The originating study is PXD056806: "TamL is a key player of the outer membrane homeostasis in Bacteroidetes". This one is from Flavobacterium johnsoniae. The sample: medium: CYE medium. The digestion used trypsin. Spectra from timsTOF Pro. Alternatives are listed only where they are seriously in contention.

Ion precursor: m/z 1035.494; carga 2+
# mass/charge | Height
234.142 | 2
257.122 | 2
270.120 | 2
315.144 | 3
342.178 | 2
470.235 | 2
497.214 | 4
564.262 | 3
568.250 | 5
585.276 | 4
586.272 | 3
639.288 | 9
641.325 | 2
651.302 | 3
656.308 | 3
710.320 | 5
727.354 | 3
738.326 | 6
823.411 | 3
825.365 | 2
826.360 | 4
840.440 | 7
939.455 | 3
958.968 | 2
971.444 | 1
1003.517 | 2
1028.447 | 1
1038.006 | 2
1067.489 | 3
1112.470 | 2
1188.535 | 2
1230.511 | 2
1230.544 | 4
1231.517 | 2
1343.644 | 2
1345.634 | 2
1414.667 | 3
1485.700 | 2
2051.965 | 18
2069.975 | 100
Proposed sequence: QWAQAAAIYELSSSNSESK, 0.99
Modified residues: none
Calculated monoisotopic mass: 2068.9702 Da
Cleavages seen: 12 of 18
Measured neutral mass: 2068.973 Da
Order taken from the database: A3-A5, E10-L11, N15-E17, S18-K19
Annotated peaks:
y2: 234.142
y5: 564.262
y6: 651.302
y7: 738.326
y8: 825.365
y10: 1067.489
y11: 1230.544
y12: 1343.644
y13: 1414.667
y14: 1485.700
y18^2+: 971.444
b2: 315.144
b5: 585.276
b6: 656.308
b7: 727.354
b8: 840.440
b9: 1003.517
b4-NH3: 497.214
b5-NH3: 568.250
b6-NH3: 639.288
b7-NH3: 710.320
b8-NH3: 823.411
parent: 2069.975
AQAA internal: 342.178